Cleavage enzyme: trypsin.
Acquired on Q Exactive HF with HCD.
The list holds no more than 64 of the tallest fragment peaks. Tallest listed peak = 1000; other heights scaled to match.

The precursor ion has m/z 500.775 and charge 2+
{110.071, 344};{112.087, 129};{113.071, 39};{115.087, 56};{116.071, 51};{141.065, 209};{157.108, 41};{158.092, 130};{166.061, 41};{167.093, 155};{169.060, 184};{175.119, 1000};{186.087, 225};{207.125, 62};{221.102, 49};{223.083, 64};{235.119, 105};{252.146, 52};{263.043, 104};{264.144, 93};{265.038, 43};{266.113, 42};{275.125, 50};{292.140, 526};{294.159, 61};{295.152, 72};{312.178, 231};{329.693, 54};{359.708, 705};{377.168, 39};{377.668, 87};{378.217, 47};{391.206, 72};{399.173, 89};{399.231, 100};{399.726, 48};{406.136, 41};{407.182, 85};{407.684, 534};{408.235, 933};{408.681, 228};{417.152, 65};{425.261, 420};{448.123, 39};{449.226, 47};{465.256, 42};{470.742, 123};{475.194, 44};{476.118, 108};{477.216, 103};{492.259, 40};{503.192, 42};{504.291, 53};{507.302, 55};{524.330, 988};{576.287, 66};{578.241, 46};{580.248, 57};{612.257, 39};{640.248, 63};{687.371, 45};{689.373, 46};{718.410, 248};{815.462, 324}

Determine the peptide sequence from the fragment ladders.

The precursor sits at m/z 500.775 with charge 2+, so the neutral mass is 999.535 Da.

y-ion series, C-terminus onward, starting at 19.018 (water plus a proton):
y1 175.119: +156.101 = R
y2 312.178: +137.059 = H
y3 425.261: +113.083 = L/I
y4 524.330: +99.069 = V
y5 718.410: +194.080 = H(+57.02)
y6 815.462: +97.052 = P
Last y ion to MH+: 185.08 = a gap, perhaps A + N, or G + Q

With a proton (1.007) as the starting point, the b ladder from the N-terminus reads:
b2 186.087: +185.080 = a gap, perhaps A + N, or G + Q
b4 477.216: +291.129 = a gap, perhaps Q + Y
b5 576.287: +99.071 = V
b6 689.373: +113.086 = L/I
Delta mass, final b ion to full peptide (MH+ minus water): 293.16 = a gap, perhaps H + R

Result: {185.080}PH(+57.02)VLHR, incomplete where a mass is shown. Any L could be I.

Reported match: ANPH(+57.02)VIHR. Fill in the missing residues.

185.080 Da is AN, whose residues add up to 185.080.
The whole peptide comes to 999.536 Da, against 999.535 measured.

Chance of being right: 90%
Fragment matches: imm(H) (110.071), imm(R-NH3) (112.087), y1-H2O+ (157.108), a2+ (158.092), b2-NH3+ (169.060), y1+ (175.119), b2+ (186.087), int PH(+57.02)-CO (264.144), b3-NH3+ (266.113), int PH(+57.02) (292.140), y2-NH3+ (295.152), y2+ (312.178), y5++ (359.708), int PH(+57.02)V (391.206), y6-NH3++ (399.726), y6++ (408.235), y3+ (425.261), a4+ (449.226), y7++ (465.256), b4+ (477.216), precursor-NH3++ (492.259), int PH(+57.02)VI (504.291), y4-NH3+ (507.302), y4+ (524.330), b5+ (576.287), b6+ (689.373), y5+ (718.410), y6+ (815.462)